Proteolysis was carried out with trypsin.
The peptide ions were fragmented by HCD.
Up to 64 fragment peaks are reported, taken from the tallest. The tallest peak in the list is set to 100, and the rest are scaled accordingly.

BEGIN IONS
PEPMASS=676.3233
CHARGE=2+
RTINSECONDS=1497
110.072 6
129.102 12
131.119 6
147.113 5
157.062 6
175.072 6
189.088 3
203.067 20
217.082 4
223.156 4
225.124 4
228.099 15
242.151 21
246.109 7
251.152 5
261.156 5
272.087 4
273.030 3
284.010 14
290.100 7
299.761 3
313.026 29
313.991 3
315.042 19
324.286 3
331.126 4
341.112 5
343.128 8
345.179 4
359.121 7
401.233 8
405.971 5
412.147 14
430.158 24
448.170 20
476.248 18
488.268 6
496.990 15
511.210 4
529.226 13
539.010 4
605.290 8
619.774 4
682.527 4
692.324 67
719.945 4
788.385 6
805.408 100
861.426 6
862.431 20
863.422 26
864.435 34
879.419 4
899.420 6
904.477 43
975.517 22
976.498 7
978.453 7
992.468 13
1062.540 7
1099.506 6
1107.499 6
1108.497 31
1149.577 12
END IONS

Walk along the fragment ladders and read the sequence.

In neutral form, the 2+ precursor at m/z 676.3233 has a mass of 1350.632 Da.

y ions, from the C-terminus, starting at water plus a proton (19.018):
y1 147.113: +128.095 = K
y2 261.156: +114.043 = N
y4 476.248: +215.092 = perhaps N + T, or Q + S (order unknown)
y5 605.290: +129.042 = E
y6 692.324: +87.034 = S
y7 805.408: +113.084 = L/I
y8 904.477: +99.069 = V
y9 975.517: +71.040 = A
y10 1062.540: +87.023 = S
y11 1149.577: +87.037 = S
Step from the final y ion to the whole peptide (MH+): 202.06 = perhaps A + M, or D + S (order unknown)

b series, N-terminal end first, starting from the mass of a proton (1.007):
b2 203.067: +202.060 = perhaps A + M, or D + S (order unknown)
b3 290.100: +87.033 = S
b5 448.170: +158.070 = perhaps A + S, or G + T (order unknown)

The steps fix [202.060]SSAVLSE[215.092]NK, where a mass stands for residues that they leave open. Read L as L or I.

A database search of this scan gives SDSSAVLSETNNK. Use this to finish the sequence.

202.060 = SD (calculated 202.059)
215.092 = TN (calculated 215.091)
Its calculated mass is 1350.626 Da, and the precursor gives 1350.632.

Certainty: near certain
Peak annotations: 129.102: y1-H2O | 147.113: y1 | 175.072: a2 | 189.088: internal SE-CO | 203.067: b2 | 217.082: internal SE | 228.099: internal SSA-H2O | 246.109: internal SSA | 261.156: y2 | 272.087: b3-H2O | 290.100: b3 | 345.179: internal SSAV | 359.121: b4-H2O | 430.158: b5-H2O | 448.170: b5 | 476.248: y4 | 529.226: b6-H2O | 605.290: y5 | 692.324: y6 | 788.385: y7-NH3 | 805.408: y7 | 904.477: y8 | 975.517: y9 | 1062.540: y10 | 1149.577: y11